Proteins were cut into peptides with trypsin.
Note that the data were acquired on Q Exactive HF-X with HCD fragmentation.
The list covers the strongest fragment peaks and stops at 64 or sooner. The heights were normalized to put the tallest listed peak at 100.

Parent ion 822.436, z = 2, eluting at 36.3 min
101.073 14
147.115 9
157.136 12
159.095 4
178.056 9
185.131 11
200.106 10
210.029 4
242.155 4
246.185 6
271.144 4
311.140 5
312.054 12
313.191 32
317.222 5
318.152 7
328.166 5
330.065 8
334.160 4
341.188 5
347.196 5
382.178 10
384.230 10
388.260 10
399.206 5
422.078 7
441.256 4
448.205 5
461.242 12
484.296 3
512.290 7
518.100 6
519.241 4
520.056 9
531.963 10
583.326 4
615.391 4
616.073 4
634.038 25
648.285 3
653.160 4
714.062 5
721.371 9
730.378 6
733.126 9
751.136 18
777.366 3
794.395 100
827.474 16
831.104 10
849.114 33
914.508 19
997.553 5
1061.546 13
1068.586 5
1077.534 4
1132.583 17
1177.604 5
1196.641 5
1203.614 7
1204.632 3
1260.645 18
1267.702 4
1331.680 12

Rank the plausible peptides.
AIQAGAAM(ox)SPDQVAAVK [confident, 99%]

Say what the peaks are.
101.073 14 immonium Q
147.115 9 y1
157.136 12 a2
159.095 4 ?
178.056 9 ?
185.131 11 b2
200.106 10 internal AGA
210.029 4 ?
242.155 4 internal VAA
246.185 6 y2
271.144 4 internal AGAA
311.140 5 ?
312.054 12 ?
313.191 32 b3
317.222 5 y3
318.152 7 ?
328.166 5 internal QAGA
330.065 8 ?
334.160 4 ?
341.188 5 ?
347.196 5 ?
382.178 10 ?
384.230 10 b4
388.260 10 y4
399.206 5 ?
422.078 7 ?
441.256 4 b5
448.205 5 ?
461.242 12 ?
484.296 3 a6
512.290 7 b6
518.100 6 ?
519.241 4 ?
520.056 9 ?
531.963 10 ?
583.326 4 b7
615.391 4 y6
616.073 4 ?
634.038 25 ?
648.285 3 ?
653.160 4 ?
714.062 5 ?
721.371 9 y15-H2O^2
730.378 6 y15^2
733.126 9 ?
751.136 18 ?
777.366 3 ?
794.395 100 ?
827.474 16 y8
831.104 10 ?
849.114 33 ?
914.508 19 y9
997.553 5 y10-CH4SO
1061.546 13 y10
1068.586 5 y11-CH4SO
1077.534 4 ?
1132.583 17 y11
1177.604 5 ?
1196.641 5 y13-CH4SO
1203.614 7 y12
1204.632 3 ?
1260.645 18 y13
1267.702 4 ?
1331.680 12 y14

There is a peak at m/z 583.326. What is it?
Identity of m/z 583.326: b7 - the first 7 residues (AIQAGAA), charge 1+.

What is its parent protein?
MFS transporter (BTBSAS_140047, A0A1D2LPV2, Brochothrix thermosphacta), residues 436 to 452.

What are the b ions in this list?
b2, b3, b4, b5, b6 and b7.

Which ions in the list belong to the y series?
y1, y2, y3, y4, y6, y8, y9, y10, y11, y12, y13, y14 and y15.